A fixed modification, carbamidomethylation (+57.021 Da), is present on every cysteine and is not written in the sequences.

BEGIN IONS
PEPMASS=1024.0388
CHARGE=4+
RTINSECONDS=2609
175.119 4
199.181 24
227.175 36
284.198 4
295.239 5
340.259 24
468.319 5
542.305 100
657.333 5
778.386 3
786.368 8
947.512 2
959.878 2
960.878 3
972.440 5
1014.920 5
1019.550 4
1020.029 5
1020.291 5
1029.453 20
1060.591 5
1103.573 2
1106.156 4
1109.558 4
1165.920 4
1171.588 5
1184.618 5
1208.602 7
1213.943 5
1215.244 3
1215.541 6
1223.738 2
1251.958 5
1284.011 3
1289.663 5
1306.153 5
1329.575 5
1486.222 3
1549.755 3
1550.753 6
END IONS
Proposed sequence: LLLLGAGESGKSTIVKQMRILHVNGFNGEGGEEDPQAAR isolated at M+1
Confidence in the match: good
PTMs: none
Chemical formula: C176H291N53O57S
Bonds covered: 11 of 38
Protein: Guanine nucleotide-binding protein G(s) subunit alpha isoforms short (GNAS, P63092)
Measured neutral mass: 4092.126 Da (M+1 peak)
Order taken from the database: G5-F26, G28-E29, G31-E32, P35-A38
Peak labels:
175.119: y1 +R
542.305: y5
657.333: y6 +D
786.368: y7 +E
972.440: y9 +GE
1029.453: y10 +G
1329.575: y13 +NGE
1213.943: y35(3+)
227.175: b2 +LL
340.259: b3 +L
959.878: b27(3+)
199.181: a2
284.198: internal LLG

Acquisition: Sampled organism(s): Homo sapiens. Protease: trypsin. Fragment ions were generated by HCD.